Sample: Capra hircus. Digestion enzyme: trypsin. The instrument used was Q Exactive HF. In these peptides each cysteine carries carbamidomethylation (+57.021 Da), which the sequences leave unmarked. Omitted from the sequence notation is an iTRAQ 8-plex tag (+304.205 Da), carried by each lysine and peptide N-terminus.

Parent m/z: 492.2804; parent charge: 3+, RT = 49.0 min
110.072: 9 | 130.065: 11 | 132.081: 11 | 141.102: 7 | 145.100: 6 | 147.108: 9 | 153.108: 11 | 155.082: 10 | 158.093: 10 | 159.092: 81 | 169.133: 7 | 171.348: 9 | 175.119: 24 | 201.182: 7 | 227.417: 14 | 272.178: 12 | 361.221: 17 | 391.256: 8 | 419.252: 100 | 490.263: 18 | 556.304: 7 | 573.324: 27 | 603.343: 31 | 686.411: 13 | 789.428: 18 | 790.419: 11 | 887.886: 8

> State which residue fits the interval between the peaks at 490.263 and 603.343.
They sit 113.080 apart, and that matches leucine or isoleucine (L/I) (residue mass 113.084).

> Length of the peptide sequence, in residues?
Residues: 10.

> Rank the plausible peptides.
NPGLWLESVR
Posterior probability: 99%

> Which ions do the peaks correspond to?
155.082	PG internal
158.093	y1-17
159.092	immonium W
175.119	y1
361.221	y3
391.256	a1
419.252	b1
490.263	y4
556.304	b3-17
573.324	b3
603.343	y5
686.411	b4
789.428	y6

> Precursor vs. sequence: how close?
We calculate m/z 492.2822, so the error is -3.6 ppm.

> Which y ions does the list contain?
y1, y3, y4, y5 and y6.

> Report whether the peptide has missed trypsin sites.
None present.

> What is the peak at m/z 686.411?
The ion at m/z 686.411 is b4, corresponding to the first 4 residues (NPGL), charge 1+.